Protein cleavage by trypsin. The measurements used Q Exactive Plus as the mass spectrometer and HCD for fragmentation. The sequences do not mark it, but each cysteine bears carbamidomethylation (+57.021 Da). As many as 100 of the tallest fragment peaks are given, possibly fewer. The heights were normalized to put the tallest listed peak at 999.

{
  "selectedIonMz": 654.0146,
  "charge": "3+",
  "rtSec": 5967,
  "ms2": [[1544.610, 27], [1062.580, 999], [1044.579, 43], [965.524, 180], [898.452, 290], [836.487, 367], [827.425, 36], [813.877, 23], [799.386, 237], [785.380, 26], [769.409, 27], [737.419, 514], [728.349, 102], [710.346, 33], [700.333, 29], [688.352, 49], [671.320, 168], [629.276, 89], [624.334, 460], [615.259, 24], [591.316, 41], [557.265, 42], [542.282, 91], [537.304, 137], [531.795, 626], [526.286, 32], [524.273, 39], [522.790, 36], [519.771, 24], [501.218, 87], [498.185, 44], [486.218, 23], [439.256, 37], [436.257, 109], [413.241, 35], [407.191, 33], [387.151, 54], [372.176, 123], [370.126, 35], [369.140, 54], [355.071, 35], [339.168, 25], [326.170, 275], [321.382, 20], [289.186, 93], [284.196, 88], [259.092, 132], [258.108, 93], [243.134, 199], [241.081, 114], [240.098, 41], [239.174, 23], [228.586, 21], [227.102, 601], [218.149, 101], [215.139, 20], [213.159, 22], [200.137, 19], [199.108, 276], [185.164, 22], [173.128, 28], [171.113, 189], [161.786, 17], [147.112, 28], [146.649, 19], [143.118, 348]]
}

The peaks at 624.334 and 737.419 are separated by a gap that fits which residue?
The step is 113.085; leucine or isoleucine (L/I) has residue mass 113.084 and matches it.

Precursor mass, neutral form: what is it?
By the relation M = (m/z − 1.00728) × 3, M is 1959.022 Da.

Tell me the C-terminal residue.
Lysine (K)

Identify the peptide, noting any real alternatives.
AVLEEEQVPEVLSTFAAK
Estimated confidence: almost certain, 99%

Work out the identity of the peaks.
147.11 [y1], 218.15 [y2], 289.19 [y3], 436.26 [y4], 537.30 [y5], 624.33 [y6], 737.42 [y7], 836.49 [y8], 965.52 [y9], 1062.58 [y10], 531.80 [y10 2+], 171.11 [b2], 284.20 [b3], 413.24 [b4], 542.28 [b5], 671.32 [b6], 799.39 [b7], 898.45 [b8], 200.14 [y2-H2O], 1044.58 [y10-H2O], 522.79 [y10-H2O 2+], 524.27 [b5-H2O], 143.12 [a2], 185.16 [int(VL-CO)], 199.11 [int(PE-CO)], 213.16 [int(VL)], 215.14 [int(LE-CO)], 227.10 [int(PE)], 240.10 [int(EQ-H2O)], 241.08 [int(EE-H2O)], 243.13 [int(LE)], 258.11 [int(EQ)], 259.09 [int(EE)], 326.17 [int(VPE)], 369.14 [int(EEQ-H2O)], 372.18 [int(LEE)], 387.15 [int(EEQ)], 407.19 [int(STFA)], 439.26 [int(PEVL)], 486.22 [int(EEQV)], 501.22 [int(LEEE)], 526.29 [int(PEVLS)]

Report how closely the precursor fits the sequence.
The error is +1.0 ppm relative to the theoretical m/z of 654.0140.

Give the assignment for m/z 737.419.
The peak at m/z 737.419 belongs to y7, i.e. the last 7 residues (LSTFAAK), charge 1+.